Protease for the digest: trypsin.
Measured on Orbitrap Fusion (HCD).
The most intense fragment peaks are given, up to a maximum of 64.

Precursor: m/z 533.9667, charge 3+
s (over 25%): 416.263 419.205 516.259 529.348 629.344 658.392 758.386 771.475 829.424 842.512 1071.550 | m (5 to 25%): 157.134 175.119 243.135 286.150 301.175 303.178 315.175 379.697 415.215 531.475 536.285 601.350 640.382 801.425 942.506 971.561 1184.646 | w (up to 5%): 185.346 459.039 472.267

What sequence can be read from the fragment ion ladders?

Given a precursor m/z of 533.9667 and a charge of 3+, the neutral mass equals 1598.878 Da.

The y series goes from the C-terminus, and its starting value is water plus a proton (19.018):
y1 175.119: +156.101 = R
y2 303.178: +128.059 = Q
y3 416.263: +113.085 = L/I
y4 529.348: +113.085 = L/I
y5 658.392: +129.044 = E
y6 771.475: +113.083 = L/I
y7 842.512: +71.037 = A
y8 971.561: +129.049 = E
From the final y ion to the whole peptide (MH+): 628.32 = an open gap

b ions, from the N-terminus, starting at a proton (1.007):
b(n) 419.205: +418.198 = an open gap
b(n) 516.259: +97.054 = P
b(n) 629.344: +113.085 = L/I
b(n) 758.386: +129.042 = E
b(n) 829.424: +71.038 = A
b(n) 942.506: +113.082 = L/I
b(n) 1071.550: +129.044 = E
b(n) 1184.646: +113.096 = L/I
MH+ less water exceeds the last b ion by 397.23, corresponding to an open gap

These steps get as far as <418.198>PLEALELLQR, leaving the gaps open. Mass does not tell L from I, so L stands for either.

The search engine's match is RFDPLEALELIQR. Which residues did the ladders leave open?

- RFD: calculated 418.196, observed 418.198
The whole peptide comes to 1598.878 Da, against 1598.878 measured.

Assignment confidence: firm
Peaks accounted for:
m/z 175.119: y1
m/z 243.135: int(LE)
m/z 286.150: y2-NH3
m/z 303.178: y2
m/z 315.175: b5^2
m/z 379.697: b6^2
m/z 415.215: b7^2
m/z 416.263: y3
m/z 419.205: b3
m/z 516.259: b4
m/z 529.348: y4
m/z 601.350: a5
m/z 629.344: b5
m/z 640.382: y5-H2O
m/z 658.392: y5
m/z 758.386: b6
m/z 771.475: y6
m/z 801.425: a7
m/z 829.424: b7
m/z 842.512: y7
m/z 942.506: b8
m/z 971.561: y8
m/z 1071.550: b9
m/z 1184.646: b10